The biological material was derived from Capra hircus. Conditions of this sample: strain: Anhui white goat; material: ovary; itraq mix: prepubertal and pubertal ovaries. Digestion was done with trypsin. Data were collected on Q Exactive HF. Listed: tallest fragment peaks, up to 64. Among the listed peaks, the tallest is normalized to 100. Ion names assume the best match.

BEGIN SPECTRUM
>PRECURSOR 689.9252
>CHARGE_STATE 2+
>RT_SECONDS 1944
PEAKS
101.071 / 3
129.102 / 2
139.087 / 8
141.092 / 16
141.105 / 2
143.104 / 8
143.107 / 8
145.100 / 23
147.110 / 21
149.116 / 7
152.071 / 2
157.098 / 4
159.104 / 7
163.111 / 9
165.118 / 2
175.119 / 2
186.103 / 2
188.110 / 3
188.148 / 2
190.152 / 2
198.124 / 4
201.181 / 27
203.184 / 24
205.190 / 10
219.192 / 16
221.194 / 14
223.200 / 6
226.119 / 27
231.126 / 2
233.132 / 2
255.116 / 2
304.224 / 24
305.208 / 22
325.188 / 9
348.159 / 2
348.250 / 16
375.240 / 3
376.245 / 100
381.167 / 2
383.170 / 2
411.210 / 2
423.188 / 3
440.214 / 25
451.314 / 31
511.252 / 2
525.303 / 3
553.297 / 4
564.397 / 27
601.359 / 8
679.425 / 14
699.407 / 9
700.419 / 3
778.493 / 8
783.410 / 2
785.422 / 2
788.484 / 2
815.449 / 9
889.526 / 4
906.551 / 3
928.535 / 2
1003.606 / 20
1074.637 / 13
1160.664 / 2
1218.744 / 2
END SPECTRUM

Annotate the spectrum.
451.314 -> y1; 564.397 -> y2; 679.425 -> y3; 778.493 -> y4; 906.551 -> y5; 1003.606 -> y6; 376.245 -> b1; 601.359 -> b3; 700.419 -> b4; 815.449 -> b5; 928.535 -> b6; 889.526 -> y5-NH3; 348.250 -> a1; 325.188 -> internal PQV; 440.214 -> internal PQVD; 553.297 -> internal PQVDI; 101.071 -> imm Q

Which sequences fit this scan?
[iTRAQ8plex]-APQVDIK[iTRAQ8plex] 99%